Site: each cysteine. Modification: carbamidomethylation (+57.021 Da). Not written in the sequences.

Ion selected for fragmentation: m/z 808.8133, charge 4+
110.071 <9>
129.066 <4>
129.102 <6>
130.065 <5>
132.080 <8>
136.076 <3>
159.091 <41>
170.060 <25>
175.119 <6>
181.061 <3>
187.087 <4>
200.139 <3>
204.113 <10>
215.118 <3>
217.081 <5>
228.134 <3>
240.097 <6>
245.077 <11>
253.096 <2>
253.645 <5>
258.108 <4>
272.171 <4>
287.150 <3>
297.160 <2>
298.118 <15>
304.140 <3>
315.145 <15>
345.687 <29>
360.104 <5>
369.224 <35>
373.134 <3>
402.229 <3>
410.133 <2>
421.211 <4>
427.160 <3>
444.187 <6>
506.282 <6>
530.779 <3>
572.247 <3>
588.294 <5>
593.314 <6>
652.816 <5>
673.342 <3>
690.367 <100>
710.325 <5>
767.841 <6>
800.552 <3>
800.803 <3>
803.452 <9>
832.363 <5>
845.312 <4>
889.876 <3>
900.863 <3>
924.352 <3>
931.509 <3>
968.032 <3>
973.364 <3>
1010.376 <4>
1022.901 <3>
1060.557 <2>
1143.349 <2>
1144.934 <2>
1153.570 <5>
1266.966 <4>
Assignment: WQEQQDEDEDEDEDDEDEQIPSHPPR plus a sodium ion in place of a proton (+21.982 Da), site not determined
Confidence in the match: probable
Species: Glycine max; Precursor neutral mass: 3231.224 Da
Annotation:
imm(H): 110.071
imm(W): 159.091
y1: 175.119
DE-28 internal: 217.081
QE-18 internal: 240.097
DE internal: 245.077
y4^2: 253.645
QE internal: 258.108
y2: 272.171
a2: 287.150
y5^2: 297.160
b2-17: 298.118
b2: 315.145
y6^2: 345.687
DED internal: 360.104
y3: 369.224
QDE internal: 373.134
y7^2: 402.229
b3-17: 427.160
b3: 444.187
y4: 506.282
y9^2: 530.779
b4: 572.247
y10^2: 588.294
y5: 593.314
y11^2: 652.816
y6-17: 673.342
y6: 690.367
y12^2: 710.325
y13^2: 767.841
y7: 803.452
y14^2: 832.363
y15^2: 889.876
y8: 931.509
y24^3: 973.364
y17^2: 1022.901
y9: 1060.557
y19^2: 1144.934
y21^2: 1266.966

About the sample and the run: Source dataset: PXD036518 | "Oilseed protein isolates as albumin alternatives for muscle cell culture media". Sample details: organism: Glycine max; material: soybean protein isolate; extract: alkaline extraction, acid precipitation, soluble at pH 7.2, ultrafiltration 3 kDa. The digest was prepared with trypsin. Precursors were fragmented using HCD; instrument: Orbitrap Exploris 480.